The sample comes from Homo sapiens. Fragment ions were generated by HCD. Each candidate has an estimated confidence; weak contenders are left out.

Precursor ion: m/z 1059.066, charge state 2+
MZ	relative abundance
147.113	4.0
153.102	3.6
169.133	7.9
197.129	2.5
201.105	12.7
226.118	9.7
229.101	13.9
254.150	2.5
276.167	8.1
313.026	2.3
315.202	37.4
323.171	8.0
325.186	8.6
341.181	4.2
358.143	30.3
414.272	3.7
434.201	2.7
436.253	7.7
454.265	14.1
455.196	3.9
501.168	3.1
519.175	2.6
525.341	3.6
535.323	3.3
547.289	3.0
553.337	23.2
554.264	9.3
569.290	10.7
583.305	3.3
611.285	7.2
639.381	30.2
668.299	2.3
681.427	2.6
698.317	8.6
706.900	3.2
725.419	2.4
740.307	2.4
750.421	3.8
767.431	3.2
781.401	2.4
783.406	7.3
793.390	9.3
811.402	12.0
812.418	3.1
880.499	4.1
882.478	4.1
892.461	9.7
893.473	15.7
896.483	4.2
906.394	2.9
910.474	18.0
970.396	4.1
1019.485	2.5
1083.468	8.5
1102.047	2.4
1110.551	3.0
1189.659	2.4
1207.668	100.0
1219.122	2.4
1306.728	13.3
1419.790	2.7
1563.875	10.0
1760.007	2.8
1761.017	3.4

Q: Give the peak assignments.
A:
- 147.113: y(1) +K
- 315.202: y(3) +PA
- 414.272: y(4) +V
- 639.381: y(6) +PQ
- 896.483: y(8) +EQ
- 1207.668: y(11) +PTL
- 1306.728: y(12) +V
- 1563.875: y(15) +GSL
- 1760.007: y(17) +PV
- 880.499: y(17)^2
- 229.101: b(2) +PM
- 358.143: b(3) +E
- 455.196: b(4) +P
- 554.264: b(5) +V
- 611.285: b(6) +G
- 698.317: b(7) +S
- 811.402: b(8) +L
- 910.474: b(9) +V
- 750.421: y(7)-NH3
- 1189.659: y(11)-H2O
- 793.390: b(8)-H2O
- 892.461: b(9)-H2O
- 201.105: a(2)
- 783.406: a(8)
- 882.478: a(9)
- 169.133: int(PV-CO)
- 197.129: int(PV)
- 226.118: int(QP)
- 254.150: int(PVG)
- 325.186: int(PQV)
- 341.181: int(PVGS)
- 454.265: int(PVGSL)
- 553.337: int(PVGSLV)
- 569.290: int(PTLEQ)
- 1761.017: y(17) M+1

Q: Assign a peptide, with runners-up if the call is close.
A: PMEPVGSLVPTLEQPQVPAK - 0.99